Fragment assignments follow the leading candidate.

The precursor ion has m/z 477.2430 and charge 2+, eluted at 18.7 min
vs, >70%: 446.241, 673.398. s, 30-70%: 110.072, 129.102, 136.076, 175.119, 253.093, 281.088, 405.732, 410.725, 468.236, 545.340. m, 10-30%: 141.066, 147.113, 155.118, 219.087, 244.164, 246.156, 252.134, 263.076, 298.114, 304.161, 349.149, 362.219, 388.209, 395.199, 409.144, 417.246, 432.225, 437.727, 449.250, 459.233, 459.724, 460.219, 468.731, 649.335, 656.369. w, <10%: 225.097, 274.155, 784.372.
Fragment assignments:
  175.119 y1
  304.161 y2
  417.246 y3
  545.340 y4
  673.398 y5
  405.732 y6^2
  281.088 b2
  409.144 b3
  656.369 y5-NH3
  263.076 b2-H2O
  253.093 a2
  468.236 parent-H2O^2
  468.731 parent-NH3^2
  110.072 imm H
Ranking:
  (fo)-DHQKLER (85%)
  other (15%)
Molecular formula: C39H64N14O14
Bonds covered: 6 of 6
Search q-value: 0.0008
Measured neutral mass: 952.471 Da
Residues whose order the peaks leave open: none

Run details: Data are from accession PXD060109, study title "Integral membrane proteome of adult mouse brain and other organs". Sample: Mus musculus. Experimental condition: genotype: wild type; material: forebrain; extract: integral membrane fraction (carbonate-extracted); time: adult. Proteins were digested with trypsin.